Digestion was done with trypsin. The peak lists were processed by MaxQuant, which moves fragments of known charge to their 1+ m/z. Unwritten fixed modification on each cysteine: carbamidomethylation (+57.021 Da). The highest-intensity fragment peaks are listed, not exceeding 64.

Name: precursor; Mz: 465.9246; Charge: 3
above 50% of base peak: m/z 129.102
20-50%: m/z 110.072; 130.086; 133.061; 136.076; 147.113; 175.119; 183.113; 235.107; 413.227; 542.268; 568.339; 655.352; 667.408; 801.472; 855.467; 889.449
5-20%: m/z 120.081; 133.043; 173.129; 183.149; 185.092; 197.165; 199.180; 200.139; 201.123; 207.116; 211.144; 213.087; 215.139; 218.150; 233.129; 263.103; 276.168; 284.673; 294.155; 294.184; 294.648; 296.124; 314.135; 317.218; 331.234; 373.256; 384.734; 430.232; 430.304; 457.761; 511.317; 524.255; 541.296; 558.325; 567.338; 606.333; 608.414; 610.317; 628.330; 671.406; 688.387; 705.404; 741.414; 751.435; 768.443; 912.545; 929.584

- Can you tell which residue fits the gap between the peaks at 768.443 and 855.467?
  The spacing of 87.024 matches serine (S), whose residue mass is 87.032.

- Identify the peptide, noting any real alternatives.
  {"KPDTVSLLEHTR": "99%"}

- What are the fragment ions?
  imm H at 110.07; y1 at 175.12; y3^2 at 207.12; y2 at 276.17; int(PDT-H2O) at 296.12; int(PDT) at 314.14; y3 at 413.23; y4-H2O at 524.26; b5 at 541.30; y4 at 542.27; b6-H2O at 610.32; b6 at 628.33; y5 at 655.35; b7 at 741.41; y6 at 768.44; y7 at 855.47

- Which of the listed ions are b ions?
  b5, b6 and b7.

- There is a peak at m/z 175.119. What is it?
  Identity of m/z 175.119: y1 - the last residue (R), charge 1+.